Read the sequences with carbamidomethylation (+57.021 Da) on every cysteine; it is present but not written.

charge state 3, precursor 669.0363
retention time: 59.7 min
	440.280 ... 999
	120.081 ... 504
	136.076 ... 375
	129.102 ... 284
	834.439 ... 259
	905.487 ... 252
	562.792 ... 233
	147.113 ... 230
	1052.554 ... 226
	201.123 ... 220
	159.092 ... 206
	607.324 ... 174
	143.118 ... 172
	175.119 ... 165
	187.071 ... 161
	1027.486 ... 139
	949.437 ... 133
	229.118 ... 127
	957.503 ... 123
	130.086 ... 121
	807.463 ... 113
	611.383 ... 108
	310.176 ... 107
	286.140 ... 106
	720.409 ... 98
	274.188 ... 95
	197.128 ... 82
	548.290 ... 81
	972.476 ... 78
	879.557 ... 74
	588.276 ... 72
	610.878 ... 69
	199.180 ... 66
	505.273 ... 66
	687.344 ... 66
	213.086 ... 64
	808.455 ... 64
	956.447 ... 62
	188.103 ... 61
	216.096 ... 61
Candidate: KAGGSINDTQLIYGIIVDK - tentative
Measured neutral mass: 2004.087 Da
Assigned peaks:
120.081 b3-H2O²⁺
129.102 y1-H2O
130.086 y1-NH3
136.076 imm Y
147.113 y1
807.463 y7
972.476 b10

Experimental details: Recorded for this sample: organism: Metallosphaera javensis; material: whole cells; treatment: none (host monoculture). The digest was prepared with trypsin. Instrument: Orbitrap Exploris 480 (fragmentation by HCD).